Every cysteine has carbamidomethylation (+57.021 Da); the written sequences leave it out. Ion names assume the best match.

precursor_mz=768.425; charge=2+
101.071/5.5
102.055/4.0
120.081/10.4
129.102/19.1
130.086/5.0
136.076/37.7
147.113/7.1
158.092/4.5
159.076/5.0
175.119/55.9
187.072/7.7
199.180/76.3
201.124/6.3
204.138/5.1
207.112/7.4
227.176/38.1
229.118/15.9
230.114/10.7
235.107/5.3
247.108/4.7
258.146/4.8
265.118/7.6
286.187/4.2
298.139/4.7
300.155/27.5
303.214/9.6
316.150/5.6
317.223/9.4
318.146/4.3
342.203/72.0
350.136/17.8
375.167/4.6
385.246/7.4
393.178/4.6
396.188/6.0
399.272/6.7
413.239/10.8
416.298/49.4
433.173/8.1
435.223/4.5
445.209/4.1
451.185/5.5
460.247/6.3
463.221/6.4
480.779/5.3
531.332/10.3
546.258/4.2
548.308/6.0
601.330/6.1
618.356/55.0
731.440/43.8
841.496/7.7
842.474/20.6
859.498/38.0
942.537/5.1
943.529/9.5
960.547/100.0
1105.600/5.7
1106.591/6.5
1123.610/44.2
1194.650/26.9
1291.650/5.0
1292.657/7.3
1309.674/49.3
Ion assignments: 175.119: y1; 303.214: y2; 416.298: y3; 618.356: y5; 731.440: y6; 859.498: y7; 960.547: y8; 480.779: y8++; 1123.610: y9; 1194.650: y10; 1309.674: y11; 227.176: b2; 342.203: b3; 413.239: b4; 158.092: y1-NH3; 286.187: y2-NH3; 399.272: y3-NH3; 601.330: y5-NH3; 841.496: y7-H2O; 842.474: y7-NH3; 942.537: y8-H2O; 943.529: y8-NH3; 1105.600: y9-H2O; 1106.591: y9-NH3; 1292.657: y11-NH3; 199.180: a2; 385.246: a4; 159.076: DA-CO internal; 187.072: DA internal; 201.124: IS internal; 207.112: AY-CO internal; 229.118: LD internal; 230.114: TQ internal; 235.107: AY internal; 247.108: YT-H2O internal; 265.118: YT internal; 298.139: ISD-H2O internal; 300.155: LDA internal; 316.150: ISD internal; 350.136: DAY internal; 375.167: YTQ-H2O internal; 393.178: YTQ internal; 451.185: DAYT internal; 463.221: LDAY internal; 101.071: imm. Q; 136.076: imm. Y
Proposed peptide: LLDAYTQISDLKR (99%)
PTMs: none
Calculated monoisotopic mass: 1534.8355 Da
Intensity explained: 89%
Cleavages seen: 10 of 12
Observed mass: 1534.835 Da
Order not shown by the fragments: S9-D10

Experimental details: Experimental condition: run type: standard. Fragmentation was done with HCD. The sample consists of synthetic peptides.